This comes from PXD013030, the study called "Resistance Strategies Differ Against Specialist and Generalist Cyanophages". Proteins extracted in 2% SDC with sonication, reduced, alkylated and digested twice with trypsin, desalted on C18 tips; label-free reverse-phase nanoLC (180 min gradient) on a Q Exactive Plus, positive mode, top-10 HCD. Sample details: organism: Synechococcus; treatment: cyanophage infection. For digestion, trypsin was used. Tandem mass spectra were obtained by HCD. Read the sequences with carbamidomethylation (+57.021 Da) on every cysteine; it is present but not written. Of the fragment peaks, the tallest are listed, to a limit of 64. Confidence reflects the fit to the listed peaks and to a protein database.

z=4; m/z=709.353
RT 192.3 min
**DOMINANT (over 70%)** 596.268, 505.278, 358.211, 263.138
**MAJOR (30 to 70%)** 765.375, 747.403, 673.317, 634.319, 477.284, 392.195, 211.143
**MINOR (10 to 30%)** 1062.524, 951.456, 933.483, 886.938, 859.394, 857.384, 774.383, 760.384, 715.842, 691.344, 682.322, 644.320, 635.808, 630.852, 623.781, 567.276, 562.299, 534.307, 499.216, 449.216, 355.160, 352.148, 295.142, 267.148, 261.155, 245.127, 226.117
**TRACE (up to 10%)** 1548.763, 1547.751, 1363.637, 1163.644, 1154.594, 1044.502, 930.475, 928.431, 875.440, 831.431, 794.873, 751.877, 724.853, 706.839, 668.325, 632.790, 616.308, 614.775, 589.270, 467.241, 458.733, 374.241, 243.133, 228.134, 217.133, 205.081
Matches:
1. AIPNTHLVM(ox)HGSSSVPQEWLEMINK | 90%
Chemical formula: C124H196N34O38S2
Intensity explained: 33%
Precursor neutral mass: 2833.383 Da
Stretches of unproven order: A1-L7, V8-S14, P16-Q17, L20-E21, N24-K25
Assignments:
ion	m/z
y2	261.16
y3	374.24
y4	505.28
y7	933.48
y7++	467.24
y8	1062.52
y10++	644.32
b7	747.40
b14++	724.85
b15	1547.75
b15++	774.38
b17++	886.94
b18++	951.46
b19++	1044.50
y5-H2O	616.31
y7-NH3++	458.73
y10-NH3++	635.81
b14-H2O++	715.84
b15-H2O++	765.38
internal-PQE	355.16
b15 iso1	1548.76